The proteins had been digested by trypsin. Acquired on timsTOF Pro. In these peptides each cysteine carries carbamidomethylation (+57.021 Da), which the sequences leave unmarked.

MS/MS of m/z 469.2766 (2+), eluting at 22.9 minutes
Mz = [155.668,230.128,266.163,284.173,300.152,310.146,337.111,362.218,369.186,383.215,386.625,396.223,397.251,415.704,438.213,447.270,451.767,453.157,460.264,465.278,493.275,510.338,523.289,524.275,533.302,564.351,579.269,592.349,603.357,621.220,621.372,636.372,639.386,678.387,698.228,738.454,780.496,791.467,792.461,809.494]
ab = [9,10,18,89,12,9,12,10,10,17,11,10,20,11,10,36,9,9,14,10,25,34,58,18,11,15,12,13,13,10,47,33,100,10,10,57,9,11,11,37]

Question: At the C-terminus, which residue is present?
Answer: K, that is, lysine.

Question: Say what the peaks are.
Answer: y2-H2O = 266.163, y2 = 284.173, b7++ = 396.223, y3 = 397.251, precursor-H2O++ = 460.264, y4 = 510.338, b5-H2O = 523.289, b5-NH3 = 524.275, y5-H2O = 621.372, b6-H2O = 636.372, y5 = 639.386, y6 = 738.454, y7-H2O = 791.467, y7-NH3 = 792.461, y7 = 809.494

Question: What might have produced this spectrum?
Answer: QAVELLHK [almost certain]

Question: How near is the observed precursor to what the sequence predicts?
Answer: The computed m/z is 469.2769; the error is therefore -0.7 ppm.